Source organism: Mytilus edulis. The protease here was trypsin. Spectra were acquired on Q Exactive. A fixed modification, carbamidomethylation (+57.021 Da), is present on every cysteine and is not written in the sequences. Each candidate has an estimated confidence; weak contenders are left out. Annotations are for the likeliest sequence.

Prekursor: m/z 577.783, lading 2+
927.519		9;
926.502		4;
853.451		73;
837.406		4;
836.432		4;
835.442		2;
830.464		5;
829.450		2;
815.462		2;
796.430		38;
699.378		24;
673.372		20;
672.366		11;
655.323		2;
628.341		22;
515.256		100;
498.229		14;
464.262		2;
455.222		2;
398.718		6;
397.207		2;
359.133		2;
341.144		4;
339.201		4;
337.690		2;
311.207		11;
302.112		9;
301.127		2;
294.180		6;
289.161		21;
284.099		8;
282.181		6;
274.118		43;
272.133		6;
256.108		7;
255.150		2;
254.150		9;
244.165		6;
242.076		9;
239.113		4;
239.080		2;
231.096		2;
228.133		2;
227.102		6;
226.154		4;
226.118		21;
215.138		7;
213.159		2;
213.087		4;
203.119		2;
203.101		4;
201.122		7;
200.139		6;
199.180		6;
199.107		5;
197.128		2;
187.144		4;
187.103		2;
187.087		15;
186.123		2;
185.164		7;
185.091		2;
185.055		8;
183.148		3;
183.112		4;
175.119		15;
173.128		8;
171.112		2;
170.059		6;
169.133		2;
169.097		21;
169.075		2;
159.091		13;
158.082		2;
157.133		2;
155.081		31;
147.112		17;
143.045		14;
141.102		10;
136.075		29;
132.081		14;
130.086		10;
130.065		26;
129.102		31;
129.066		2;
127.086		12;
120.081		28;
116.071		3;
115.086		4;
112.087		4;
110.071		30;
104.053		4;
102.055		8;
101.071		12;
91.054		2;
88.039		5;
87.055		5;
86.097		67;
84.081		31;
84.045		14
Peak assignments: 175.12 = y1, 289.16 = y2, 515.26 = y4, 628.34 = y5, 699.38 = y6, 796.43 = y7, 398.72 = y7(2+), 853.45 = y8, 302.11 = b2, 359.13 = b3, 272.13 = y2-NH3, 498.23 = y4-NH3, 835.44 = y8-H2O, 836.43 = y8-NH3, 284.10 = b2-H2O, 88.04 = a1, 274.12 = a2, 127.09 = GP-CO internal, 141.10 = PA-CO internal, 155.08 = GP internal, 169.10 = PA internal, 199.11 = PE-CO internal, 226.12 = GPA internal, 227.10 = PE internal, 282.18 = PAL internal, 339.20 = GPAL internal, 341.14 = PEN internal, 84.05 = imm. E-H2O, 86.10 = imm. L/I, 87.06 = imm. N, 102.06 = imm. E, 112.09 = imm. R-NH3, 159.09 = imm. W
Top hit: DWGPALPENR
Chance of being right: 99%
Modified residues: none | Theoretical neutral mass: 1153.5516 Da | Intensity explained: 56% | Bond coverage: 7 of 9 | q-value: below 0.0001